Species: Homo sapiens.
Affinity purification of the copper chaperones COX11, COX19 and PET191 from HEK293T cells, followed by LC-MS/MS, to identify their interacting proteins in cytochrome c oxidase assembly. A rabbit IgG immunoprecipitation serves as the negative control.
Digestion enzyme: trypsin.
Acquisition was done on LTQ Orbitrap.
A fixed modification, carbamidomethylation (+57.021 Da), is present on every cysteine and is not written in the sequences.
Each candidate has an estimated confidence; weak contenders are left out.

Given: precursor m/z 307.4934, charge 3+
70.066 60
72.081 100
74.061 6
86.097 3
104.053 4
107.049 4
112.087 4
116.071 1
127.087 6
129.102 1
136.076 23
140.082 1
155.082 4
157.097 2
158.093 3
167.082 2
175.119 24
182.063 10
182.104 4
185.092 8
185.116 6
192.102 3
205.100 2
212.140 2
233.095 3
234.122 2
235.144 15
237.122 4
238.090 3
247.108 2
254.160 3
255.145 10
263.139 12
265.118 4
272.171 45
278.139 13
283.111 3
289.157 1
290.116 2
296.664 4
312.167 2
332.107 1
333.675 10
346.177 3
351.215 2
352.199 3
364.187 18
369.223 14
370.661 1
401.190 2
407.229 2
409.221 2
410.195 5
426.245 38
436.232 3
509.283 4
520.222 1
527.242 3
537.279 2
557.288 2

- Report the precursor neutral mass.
  919.458 Da, the result of (m/z minus 1.00728) times 3.

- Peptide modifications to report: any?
  No reportable modification.

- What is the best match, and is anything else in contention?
  #1 VYTMGPPR - 99%

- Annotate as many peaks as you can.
  72.081 -> V immonium, 70.066 -> P immonium, 272.171 -> y2, 426.245 -> y4, 175.119 -> y1, 136.076 -> Y immonium, 364.187 -> b3, 235.144 -> a2, 369.223 -> y3, 263.139 -> b2, 255.145 -> y2-NH3, 74.061 -> T immonium, 185.116 -> y3^2, 127.087 -> internal GP-CO, 265.118 -> internal YT, 104.053 -> M immonium, 155.082 -> internal GP, 237.122 -> internal YT-CO, 112.087 -> R-NH3 immonium, 346.177 -> b3-H2O, 158.093 -> y1-NH3, 233.095 -> internal TM, 352.199 -> y3-NH3, 254.160 -> y2-H2O, 557.288 -> y5, 409.221 -> y4-NH3, 351.215 -> y3-H2O, 247.108 -> internal YT-H2O, 290.116 -> internal TMG, 205.100 -> internal TM-CO